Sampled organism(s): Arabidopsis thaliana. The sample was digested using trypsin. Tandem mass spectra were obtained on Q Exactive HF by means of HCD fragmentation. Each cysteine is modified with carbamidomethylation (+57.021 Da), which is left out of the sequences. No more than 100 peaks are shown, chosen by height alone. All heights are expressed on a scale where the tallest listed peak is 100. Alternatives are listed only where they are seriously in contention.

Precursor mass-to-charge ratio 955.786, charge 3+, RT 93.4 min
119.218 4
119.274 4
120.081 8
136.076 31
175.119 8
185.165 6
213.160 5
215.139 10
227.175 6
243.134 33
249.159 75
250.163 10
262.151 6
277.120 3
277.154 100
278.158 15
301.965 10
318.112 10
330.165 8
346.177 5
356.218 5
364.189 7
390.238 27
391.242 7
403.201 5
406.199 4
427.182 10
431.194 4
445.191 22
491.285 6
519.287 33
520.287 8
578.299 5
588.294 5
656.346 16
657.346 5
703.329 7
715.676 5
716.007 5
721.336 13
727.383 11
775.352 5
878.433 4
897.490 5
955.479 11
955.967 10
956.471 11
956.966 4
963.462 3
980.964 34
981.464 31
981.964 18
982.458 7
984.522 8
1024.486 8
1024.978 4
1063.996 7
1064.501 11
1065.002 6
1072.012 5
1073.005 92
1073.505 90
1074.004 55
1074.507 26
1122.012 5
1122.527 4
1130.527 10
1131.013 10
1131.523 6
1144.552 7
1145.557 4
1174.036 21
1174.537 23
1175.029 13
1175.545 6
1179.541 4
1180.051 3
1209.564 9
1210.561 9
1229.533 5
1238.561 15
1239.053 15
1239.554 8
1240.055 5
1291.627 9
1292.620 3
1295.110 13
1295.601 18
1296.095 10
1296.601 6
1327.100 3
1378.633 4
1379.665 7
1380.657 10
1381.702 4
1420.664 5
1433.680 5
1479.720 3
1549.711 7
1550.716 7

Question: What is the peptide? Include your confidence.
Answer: YLLESDPSPNSIEEFCSGLAHGTVSR
ID confidence: very high

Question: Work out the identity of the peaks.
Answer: immonium F (120.08), immonium Y (136.08), y1 (175.12), int(LE-CO) (215.14), int(LL) (227.18), int(LE) (243.13), a2 (249.16), a2 isotope (250.16), y2 (262.15), int(EF) (277.12), b2 (277.15), b2 isotope (278.16), int(LES) (330.17), int(LLE) (356.22), y7++ (364.19), b3 (390.24), b3 isotope (391.24), int(LESD) (445.19), a4 (491.29), b4 (519.29), b4 isotope (520.29), b5-H2O (588.29), y6 (656.35), y6 isotope (657.35), b6-H2O (703.33), b6 (721.34), y7 (727.38), y14++ (775.35), y9 (897.49), y18++ (980.96), y18++ isotope (981.46), y18++ 2nd isotope (981.96), y18++ 3rd isotope (982.46), y10 (984.52), y19++ (1024.49), y20-H2O++ (1064.00), y20-NH3++ (1064.50), y20-NH3++ isotope (1065.00), y20++ (1073.01), y20++ isotope (1073.51), y20++ 2nd isotope (1074.00), y20++ 3rd isotope (1074.51), y21-NH3++ (1122.01), y21++ (1130.53), y11 (1144.55), y11 isotope (1145.56), b21++ (1174.04), b21++ isotope (1174.54), y23-H2O++ (1229.53), y23++ (1238.56), y23++ isotope (1239.05), y23++ 2nd isotope (1239.55), y23++ 3rd isotope (1240.06), y12 (1291.63), y12 isotope (1292.62), y24++ (1295.11), y24++ isotope (1295.60), y24++ 2nd isotope (1296.10), y24++ 3rd isotope (1296.60), y13 (1420.66), y14 (1549.71), y14 isotope (1550.72)

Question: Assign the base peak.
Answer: The ion observed at m/z 277.154 is b2. It represents the first 2 residues (YL), charge 1+.